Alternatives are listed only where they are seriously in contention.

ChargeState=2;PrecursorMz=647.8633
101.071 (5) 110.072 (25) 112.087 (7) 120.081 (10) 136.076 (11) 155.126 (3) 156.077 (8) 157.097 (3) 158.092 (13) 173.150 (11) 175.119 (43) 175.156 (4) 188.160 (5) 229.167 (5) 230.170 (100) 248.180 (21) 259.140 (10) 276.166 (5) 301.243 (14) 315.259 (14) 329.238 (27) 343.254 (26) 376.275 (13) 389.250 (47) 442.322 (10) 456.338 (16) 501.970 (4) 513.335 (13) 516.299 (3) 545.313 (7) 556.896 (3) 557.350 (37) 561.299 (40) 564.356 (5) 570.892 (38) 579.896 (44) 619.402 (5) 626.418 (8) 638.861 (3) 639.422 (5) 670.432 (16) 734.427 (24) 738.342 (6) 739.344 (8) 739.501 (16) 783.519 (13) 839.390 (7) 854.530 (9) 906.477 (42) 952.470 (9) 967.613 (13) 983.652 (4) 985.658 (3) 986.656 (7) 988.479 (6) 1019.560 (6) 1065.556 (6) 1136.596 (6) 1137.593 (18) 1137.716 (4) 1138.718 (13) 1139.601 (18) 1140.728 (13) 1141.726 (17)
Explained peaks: Imm-R-NH3 (112.087); Imm-Y (136.076); y1-NH3 (158.092); y1 (175.119); whole tag (230.170); y2-NH3 (259.140); y2 (276.166); a1 (315.259); b1 (343.254); y3 (389.250); b2 (456.338); y5 (561.299); b3 (619.402); precursor-H2O 2+ (638.861); b4 (734.427); y7 (839.390); b6 (906.477); y8 (952.470); b7 (1019.560)
Candidates: {"[TMT6plex]-LLYN[Deamidated]GDLTR": "confident, 99%"}
Molecular formula: C55[13C]4H96N13[15N]O18 | Precursor error: -0.9 ppm | Share of listed intensity explained: 45% | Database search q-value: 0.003 | Protein match: Mitochondrial ARC (A0AA96HRD5) | Neutral mass: 1293.712 Da | Order not shown by the fragments: G5-D6

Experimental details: Sampled organism(s): Eriocheir sinensis. Sample conditions: material: androgenic gland. The digestion used trypsin. The spectra come from Q Exactive HF, and fragmentation was by HCD.